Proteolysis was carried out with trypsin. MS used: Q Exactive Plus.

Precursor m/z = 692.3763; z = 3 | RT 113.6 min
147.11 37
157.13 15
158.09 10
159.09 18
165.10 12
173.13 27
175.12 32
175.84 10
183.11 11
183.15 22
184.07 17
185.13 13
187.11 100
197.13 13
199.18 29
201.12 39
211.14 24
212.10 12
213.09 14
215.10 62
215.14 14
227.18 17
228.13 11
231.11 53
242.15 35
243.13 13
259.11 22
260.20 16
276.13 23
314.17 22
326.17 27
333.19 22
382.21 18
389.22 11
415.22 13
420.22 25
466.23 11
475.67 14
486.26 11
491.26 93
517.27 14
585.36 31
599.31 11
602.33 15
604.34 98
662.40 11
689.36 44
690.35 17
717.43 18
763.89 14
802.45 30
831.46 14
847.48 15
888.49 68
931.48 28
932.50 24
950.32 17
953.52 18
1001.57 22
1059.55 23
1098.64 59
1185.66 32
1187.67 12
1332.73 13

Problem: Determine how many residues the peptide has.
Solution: 20 residues in total.

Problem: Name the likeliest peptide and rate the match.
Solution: DVVTSLQFSPLGNLLASASR (99%)

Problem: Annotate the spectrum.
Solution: a2 at 187.11; y6 at 604.34; y5 at 491.26; y9 at 888.49; b2 at 215.10; y11 at 1098.64; int VT at 201.12; int LQ at 242.15; y1 at 175.12; y12 at 1185.66; int LL-28 at 199.18; int VT-28 at 173.13; y4 at 420.22; int PL at 211.14; int QF at 276.13; int PL-28 at 183.15; y10 at 1001.57; y3 at 333.19; b3 at 314.17; int PLGN at 382.21; y7 at 717.43; int LL at 227.18; int LA-28 at 157.13; y8 at 831.46; y13 at 1332.73; int LA at 185.13; b4 at 415.22; int NL at 228.13; int LQF at 389.22; int VT-18 at 183.11; y1-17 at 158.09

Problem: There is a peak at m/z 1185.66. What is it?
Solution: The peak at m/z 1185.66 is the ion y12, which here means the last 12 residues (SPLGNLLASASR), charge 1+.

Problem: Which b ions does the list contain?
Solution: b2, b3 and b4.